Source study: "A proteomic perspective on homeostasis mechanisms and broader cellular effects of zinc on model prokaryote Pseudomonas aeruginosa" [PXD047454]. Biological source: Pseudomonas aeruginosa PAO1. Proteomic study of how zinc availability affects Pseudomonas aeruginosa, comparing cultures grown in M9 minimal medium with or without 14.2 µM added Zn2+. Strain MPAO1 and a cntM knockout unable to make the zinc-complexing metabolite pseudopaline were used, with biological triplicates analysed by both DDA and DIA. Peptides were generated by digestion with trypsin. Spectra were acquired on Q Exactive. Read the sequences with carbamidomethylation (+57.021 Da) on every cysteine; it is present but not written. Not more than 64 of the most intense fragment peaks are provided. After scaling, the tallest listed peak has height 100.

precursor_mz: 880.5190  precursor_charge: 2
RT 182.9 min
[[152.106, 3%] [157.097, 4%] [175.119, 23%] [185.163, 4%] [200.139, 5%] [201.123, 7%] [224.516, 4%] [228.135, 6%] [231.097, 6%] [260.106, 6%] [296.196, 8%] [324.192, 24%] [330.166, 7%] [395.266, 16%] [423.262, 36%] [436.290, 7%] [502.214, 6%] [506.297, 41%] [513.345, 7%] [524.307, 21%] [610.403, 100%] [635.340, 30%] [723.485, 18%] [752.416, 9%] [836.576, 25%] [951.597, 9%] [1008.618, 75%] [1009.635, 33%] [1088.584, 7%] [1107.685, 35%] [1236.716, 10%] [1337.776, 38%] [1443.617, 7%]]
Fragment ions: {"y1 +R": 175.12, "y4 +PLK": 513.35, "y5 +P": 610.40, "y6 +L": 723.49, "y7 +I": 836.58, "y8 +D": 951.60, "y9 +G": 1008.62, "y10 +V": 1107.69, "y12 +TE": 1337.78, "b3 +[Gln->pyro-Glu]-QVI": 324.19, "b4 +V": 423.26, "b5 +T": 524.31, "b7 +EV": 752.42, "b5-H2O": 506.30, "b6-H2O": 635.34, "a3": 296.20, "a4": 395.27, "internal-VG": 157.10, "internal-VT": 201.12, "internal-TE": 231.10, "internal-VTE": 330.17, "internal-PPLK": 436.29}
Suggested sequence: [Gln->pyro-Glu]-QVIVTEVGDILPPLKR
P(correct): 0.99
Competing matches: none found
Mods: cyclisation to pyroglutamate on the N-terminus | Formula: C81H138N20O23 | Mass error: -0.5 ppm | Matched intensity: 86% | Bonds covered: 11 of 15 | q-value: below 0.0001 | Organism: Pseudomonas aeruginosa | Neutral mass: 1759.023 Da